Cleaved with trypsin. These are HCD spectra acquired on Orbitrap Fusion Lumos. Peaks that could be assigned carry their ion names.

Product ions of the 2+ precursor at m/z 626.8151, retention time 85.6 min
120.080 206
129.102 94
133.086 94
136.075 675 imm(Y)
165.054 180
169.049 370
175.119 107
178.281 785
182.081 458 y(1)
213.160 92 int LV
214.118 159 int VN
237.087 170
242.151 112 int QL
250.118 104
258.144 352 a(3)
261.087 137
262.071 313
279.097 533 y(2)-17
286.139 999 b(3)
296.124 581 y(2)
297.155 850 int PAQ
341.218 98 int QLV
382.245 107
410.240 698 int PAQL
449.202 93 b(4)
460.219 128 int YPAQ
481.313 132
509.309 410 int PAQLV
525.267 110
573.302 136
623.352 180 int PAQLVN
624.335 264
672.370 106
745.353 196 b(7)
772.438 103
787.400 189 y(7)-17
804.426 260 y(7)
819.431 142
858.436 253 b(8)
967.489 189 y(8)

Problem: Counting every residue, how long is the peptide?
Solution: 11 residues.

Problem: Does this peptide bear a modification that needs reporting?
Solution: Negative.

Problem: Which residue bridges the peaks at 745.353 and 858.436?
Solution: The step is 113.083; leucine or isoleucine (L/I) has residue mass 113.084 and matches it.

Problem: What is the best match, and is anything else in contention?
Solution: DGIYPAQLVNY
Chance of being right: 99%

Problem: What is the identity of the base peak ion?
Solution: m/z 286.139 represents b(3), namely the first 3 residues (DGI), charge 1+.

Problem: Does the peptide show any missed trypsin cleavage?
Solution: Zero missed sites.

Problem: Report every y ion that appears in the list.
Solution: y1, y2, y7 and y8.

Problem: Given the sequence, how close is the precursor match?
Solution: m/z (calc) = 626.8141; error = +1.7 ppm.